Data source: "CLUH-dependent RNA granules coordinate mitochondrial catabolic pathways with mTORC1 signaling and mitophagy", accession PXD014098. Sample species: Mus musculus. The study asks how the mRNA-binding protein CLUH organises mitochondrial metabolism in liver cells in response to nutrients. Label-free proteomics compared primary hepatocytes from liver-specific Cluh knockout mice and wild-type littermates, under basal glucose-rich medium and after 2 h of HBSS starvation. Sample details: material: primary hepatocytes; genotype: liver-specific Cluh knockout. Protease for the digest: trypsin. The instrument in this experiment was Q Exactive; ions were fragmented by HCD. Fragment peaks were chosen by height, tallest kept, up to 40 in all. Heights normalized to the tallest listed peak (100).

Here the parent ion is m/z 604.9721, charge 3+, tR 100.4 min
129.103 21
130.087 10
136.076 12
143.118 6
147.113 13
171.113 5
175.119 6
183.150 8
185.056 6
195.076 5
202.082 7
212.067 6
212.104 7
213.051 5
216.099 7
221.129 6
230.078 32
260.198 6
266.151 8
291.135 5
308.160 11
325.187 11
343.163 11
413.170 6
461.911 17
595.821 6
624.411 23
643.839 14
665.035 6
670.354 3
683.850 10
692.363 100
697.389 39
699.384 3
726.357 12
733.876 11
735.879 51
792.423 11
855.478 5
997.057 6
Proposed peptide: DNLSPPLGQC[+57.0215]LTERGR
ID confidence: 0.90
Alternative assignments: none close
Molecular formula: C74H125N25O26S; Calculated monoisotopic mass: 1811.8948 Da; Error: -0.2 ppm; Matched intensity: 50%; Backbone bonds with an ion: 5 of 15; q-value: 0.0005; Precursor neutral mass: 1811.894 Da
Assigned peaks:
* 175.119 = y_1
* 643.839 = y_11^2+
* 692.363 = y_12^2+
* 735.879 = y_13^2+
* 792.423 = y_14^2+
* 230.078 = b_2
* 343.163 = b_3
* 683.850 = y_12-17^2+
* 212.067 = b_2-18
* 213.051 = b_2-17
* 413.170 = b_4-17
* 202.082 = a_2
* 143.118 = internal-LG-28
* 171.113 = internal-LG